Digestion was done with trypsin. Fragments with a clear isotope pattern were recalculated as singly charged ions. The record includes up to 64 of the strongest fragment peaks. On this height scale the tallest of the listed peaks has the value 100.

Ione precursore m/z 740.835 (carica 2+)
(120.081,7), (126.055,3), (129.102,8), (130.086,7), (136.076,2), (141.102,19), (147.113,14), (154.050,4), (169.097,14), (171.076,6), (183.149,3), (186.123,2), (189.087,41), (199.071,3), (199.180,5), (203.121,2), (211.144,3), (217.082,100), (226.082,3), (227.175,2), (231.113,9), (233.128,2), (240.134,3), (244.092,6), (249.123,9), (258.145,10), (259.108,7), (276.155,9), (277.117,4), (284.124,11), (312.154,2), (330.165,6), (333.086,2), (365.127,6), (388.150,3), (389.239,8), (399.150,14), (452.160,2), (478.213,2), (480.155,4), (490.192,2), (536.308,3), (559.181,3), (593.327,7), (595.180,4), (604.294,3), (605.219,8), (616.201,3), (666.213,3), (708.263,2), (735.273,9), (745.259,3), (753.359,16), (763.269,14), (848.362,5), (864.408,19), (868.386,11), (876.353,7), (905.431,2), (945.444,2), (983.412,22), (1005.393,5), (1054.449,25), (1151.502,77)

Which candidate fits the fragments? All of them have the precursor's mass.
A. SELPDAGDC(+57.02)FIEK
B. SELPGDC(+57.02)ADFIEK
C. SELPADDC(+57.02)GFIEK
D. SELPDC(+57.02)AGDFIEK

C; SELPADDC(+57.02)GFIEK.

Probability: 0.99
Fragment matches: 217.082: b2+, 1151.502: y10+, 189.087: a2+, 1054.449: y9+, 983.412: y8+, 141.102: internal-PA-CO, 753.359: y6+, 169.097: internal-PA, 399.150: internal-PADD, 147.113: y1+, 284.124: internal-PAD, 868.386: y7+, 258.145: y2-H2O+, 276.155: y2+, 129.102: y1-H2O+, 389.239: y3+, 130.086: y1-NH3+, 120.081: imm. F, 593.327: y5+, 365.127: internal-C(+57.02)GF, 330.165: b3+, 480.155: internal-DC(+57.02)GF, 616.201: internal-PADDC(+57.02)G, 536.308: y4+, 183.149: internal-LP-CO, 559.181: internal-PADDC(+57.02), 199.071: b2-H2O+, 211.144: internal-LP, 312.154: b3-H2O+, 333.086: internal-DC(+57.02)G, 478.213: internal-C(+57.02)GFI